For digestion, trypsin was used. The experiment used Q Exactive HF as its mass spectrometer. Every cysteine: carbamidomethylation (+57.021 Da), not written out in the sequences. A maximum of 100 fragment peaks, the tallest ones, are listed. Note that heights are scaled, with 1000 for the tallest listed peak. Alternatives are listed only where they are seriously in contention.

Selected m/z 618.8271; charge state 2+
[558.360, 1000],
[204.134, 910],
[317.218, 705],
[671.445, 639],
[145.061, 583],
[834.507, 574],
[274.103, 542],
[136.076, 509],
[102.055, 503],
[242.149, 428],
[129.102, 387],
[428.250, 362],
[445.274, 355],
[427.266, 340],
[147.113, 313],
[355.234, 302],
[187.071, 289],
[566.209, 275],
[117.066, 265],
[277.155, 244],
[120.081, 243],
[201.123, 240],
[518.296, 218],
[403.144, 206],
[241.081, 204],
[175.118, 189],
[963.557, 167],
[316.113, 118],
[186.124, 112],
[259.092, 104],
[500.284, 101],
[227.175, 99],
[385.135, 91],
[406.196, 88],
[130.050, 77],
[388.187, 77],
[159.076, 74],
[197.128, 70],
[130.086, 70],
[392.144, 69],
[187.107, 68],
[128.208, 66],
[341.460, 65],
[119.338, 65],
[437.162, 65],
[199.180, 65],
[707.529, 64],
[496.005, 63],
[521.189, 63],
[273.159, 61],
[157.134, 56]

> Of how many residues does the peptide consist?
Number of residues: 11.

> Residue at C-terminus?
Lysine (K).

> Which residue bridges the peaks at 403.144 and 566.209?
Measured gap 163.065 versus residue mass 163.063: a match to tyrosine (Y).

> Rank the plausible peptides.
{"SGEEYILQIGK": 0.99}

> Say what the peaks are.
  102.055 imm(E)
  117.066 a2
  129.102 y1-H2O
  130.086 y1-NH3
  136.076 imm(Y)
  145.061 b2
  147.113 y1
  159.076 internal-GE-CO
  186.124 y2-H2O
  187.071 internal-GE
  187.107 y2-NH3
  199.180 internal-IL-CO
  204.134 y2
  227.175 internal-IL
  241.081 internal-EE-H2O
  242.149 internal-LQ
  259.092 internal-EE
  274.103 b3
  277.155 internal-YI
  316.113 internal-GEE
  317.218 y3
  355.234 internal-ILQ
  385.135 b4-H2O
  388.187 internal-EYI-H2O
  403.144 b4
  406.196 internal-EYI
  427.266 y4-H2O
  428.250 y4-NH3
  445.274 y4
  518.296 internal-YILQ
  558.360 y5
  566.209 b5
  671.445 y6
  834.507 y7
  963.557 y8

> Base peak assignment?
m/z 558.360 corresponds to y5, i.e. the last 5 residues (LQIGK), charge 1+.

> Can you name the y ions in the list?
y1, y2, y3, y4, y5, y6, y7 and y8.

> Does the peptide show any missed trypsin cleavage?
Count: 0.

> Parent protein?
Tyrosine--tRNA ligase (tyrS, B9L8H1, Nautilia profundicola), residues 398 to 408.